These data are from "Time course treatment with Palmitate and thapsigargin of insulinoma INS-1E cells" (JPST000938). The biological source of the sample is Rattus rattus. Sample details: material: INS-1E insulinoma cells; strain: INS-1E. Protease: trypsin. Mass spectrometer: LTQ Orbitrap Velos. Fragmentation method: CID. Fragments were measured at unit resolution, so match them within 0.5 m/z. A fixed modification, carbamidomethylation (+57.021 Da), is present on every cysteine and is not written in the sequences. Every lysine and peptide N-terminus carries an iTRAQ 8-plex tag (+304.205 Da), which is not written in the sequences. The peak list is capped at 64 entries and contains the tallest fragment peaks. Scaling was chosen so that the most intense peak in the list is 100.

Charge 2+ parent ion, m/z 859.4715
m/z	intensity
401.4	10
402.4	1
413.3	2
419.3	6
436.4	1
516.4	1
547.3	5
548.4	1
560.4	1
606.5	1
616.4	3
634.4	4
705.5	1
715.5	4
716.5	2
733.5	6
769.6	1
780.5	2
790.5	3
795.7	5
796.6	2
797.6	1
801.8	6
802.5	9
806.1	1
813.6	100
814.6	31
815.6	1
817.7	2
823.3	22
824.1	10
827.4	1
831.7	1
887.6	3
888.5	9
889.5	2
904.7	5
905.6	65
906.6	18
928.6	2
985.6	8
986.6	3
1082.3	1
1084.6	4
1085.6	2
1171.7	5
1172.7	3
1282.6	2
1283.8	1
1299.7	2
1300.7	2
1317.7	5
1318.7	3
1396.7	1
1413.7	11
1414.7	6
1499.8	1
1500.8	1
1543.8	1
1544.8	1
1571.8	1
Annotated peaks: 401.4 -> y3; 402.4 -> y3 M+1; 419.3 -> b1; 516.4 -> y4; 547.3 -> b2; 548.4 -> b2 M+1; 616.4 -> b3-H2O; 634.4 -> b3; 715.5 -> b4-H2O; 733.5 -> b4; 790.5 -> b5; 813.6 -> y7; 814.6 -> y7 M+1; 887.6 -> b6-H2O; 888.5 -> b6-NH3; 889.5 -> b6-NH3 M+1; 905.6 -> b6; 906.6 -> b6 M+1; 1084.6 -> y10; 1171.7 -> y11; 1172.7 -> y11 M+1; 1282.6 -> y12-NH3; 1283.8 -> y12-NH3 M+1; 1317.7 -> b10; 1318.7 -> b10 M+1; 1413.7 -> b11-NH3; 1414.7 -> b11-NH3 M+1
Best candidate: NQSVGDPTVDLIR
Reliability: 99%
Modifications: only the fixed ones | Precursor error: -1.7 ppm | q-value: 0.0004 | Measured neutral mass: 1716.928 Da | Order not shown by the fragments: P7-V9, L11-R13